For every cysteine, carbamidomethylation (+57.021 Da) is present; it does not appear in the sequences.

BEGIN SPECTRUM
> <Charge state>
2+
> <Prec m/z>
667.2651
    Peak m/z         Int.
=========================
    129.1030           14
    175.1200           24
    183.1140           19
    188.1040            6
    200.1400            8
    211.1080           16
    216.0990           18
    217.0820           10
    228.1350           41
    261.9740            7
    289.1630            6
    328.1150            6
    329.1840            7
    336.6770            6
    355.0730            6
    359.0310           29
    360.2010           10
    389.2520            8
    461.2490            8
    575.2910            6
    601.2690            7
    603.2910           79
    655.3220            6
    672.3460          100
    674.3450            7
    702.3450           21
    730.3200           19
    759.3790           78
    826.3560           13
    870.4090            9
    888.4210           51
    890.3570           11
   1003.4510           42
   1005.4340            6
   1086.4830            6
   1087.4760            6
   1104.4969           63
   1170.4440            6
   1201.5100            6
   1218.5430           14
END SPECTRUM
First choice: VGDGDCGSTM(ox)YR
Match confidence: 0.90
Modified residues: oxidation on M10
Formula: C51H80N16O22S2
Explained intensity: 11%
Bonds covered: 3 of 11
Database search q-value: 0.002
Measured neutral mass: 1332.516 Da
Marked peaks: 129.10 -> a2+; 175.12 -> y1+; 730.32 -> y6+; 826.36 -> y7-CH4SO+; 890.36 -> y7+; 1170.44 -> y11-CH4SO+

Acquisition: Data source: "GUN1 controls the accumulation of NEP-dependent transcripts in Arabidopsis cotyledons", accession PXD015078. The sample is from Arabidopsis thaliana. The sample: strain: Col-0; genotype: wild type; material: seedlings (cotyledons); treatment: lincomycin; time: 6 days after sowing; extract: soluble protein fraction. Enzyme: trypsin. Data were collected on Q Exactive.